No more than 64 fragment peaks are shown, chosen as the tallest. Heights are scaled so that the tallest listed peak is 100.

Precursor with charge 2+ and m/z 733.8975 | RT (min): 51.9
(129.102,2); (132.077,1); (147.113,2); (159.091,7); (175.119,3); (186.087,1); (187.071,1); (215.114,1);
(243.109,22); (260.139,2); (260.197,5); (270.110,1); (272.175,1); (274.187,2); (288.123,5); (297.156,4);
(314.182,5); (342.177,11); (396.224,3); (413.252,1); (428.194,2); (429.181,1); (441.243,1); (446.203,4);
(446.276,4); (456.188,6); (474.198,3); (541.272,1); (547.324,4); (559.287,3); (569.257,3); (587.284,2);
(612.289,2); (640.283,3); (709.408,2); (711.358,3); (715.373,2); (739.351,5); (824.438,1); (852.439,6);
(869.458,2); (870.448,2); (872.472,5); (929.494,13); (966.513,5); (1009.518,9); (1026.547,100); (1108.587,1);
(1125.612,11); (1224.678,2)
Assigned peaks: 175.119 = y1; 709.408 = y6; 872.472 = y7; 929.494 = y8; 1026.547 = y9; 1125.612 = y10; 1224.678 = y11; 243.109 = b3; 342.177 = b4; 441.243 = b5; 1009.518 = y9-NH3; 1108.587 = y10-NH3; 215.114 = a3; 314.182 = a4; 413.252 = a5; 186.087 = GQ internal; 640.283 = PGYGH[+57.0215]A internal
Leading candidate: GGQVVPGYGH[+57.0215]AVLR
Match confidence: 0.70

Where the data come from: The sample: organism: Cuerna striata; material: spermatostyles (pooled from several males); extract: SDS-PAGE gel slice, in-gel tryptic digest; fraction: gel slice 3. Digestion enzyme: trypsin. Note that the instrument was Orbitrap Fusion Lumos.